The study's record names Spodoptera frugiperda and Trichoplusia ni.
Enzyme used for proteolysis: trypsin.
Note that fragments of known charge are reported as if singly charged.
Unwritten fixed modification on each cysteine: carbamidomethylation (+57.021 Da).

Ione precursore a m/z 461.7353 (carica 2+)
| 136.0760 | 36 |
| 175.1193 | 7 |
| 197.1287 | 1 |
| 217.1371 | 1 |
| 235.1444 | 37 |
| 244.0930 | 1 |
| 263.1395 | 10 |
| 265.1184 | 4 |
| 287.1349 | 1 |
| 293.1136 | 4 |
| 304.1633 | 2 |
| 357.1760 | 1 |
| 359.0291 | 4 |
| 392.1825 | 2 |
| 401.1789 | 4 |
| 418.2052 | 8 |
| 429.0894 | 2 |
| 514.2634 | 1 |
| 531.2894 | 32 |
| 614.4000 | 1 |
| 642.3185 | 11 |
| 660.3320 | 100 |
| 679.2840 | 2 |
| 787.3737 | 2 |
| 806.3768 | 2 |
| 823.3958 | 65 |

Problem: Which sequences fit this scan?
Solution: VYELNER (0.99)

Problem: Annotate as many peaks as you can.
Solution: imm Y (136.0760), y1 (175.1193), a2 (235.1444), int(NE) (244.0930), b2 (263.1395), int(YE-CO) (265.1184), y2-NH3 (287.1349), int(YE) (293.1136), y2 (304.1633), int(ELN) (357.1760), b3 (392.1825), y3-NH3 (401.1789), y3 (418.2052), y4-NH3 (514.2634), y4 (531.2894), y5-H2O (642.3185), y5 (660.3320), y6-NH3 (806.3768), y6 (823.3958)

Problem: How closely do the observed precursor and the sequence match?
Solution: From the calculated m/z, 461.7351, an error of +0.5 ppm follows.

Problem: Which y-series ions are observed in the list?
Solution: y1, y2, y3, y4, y5 and y6.

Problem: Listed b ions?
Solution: b2 and b3.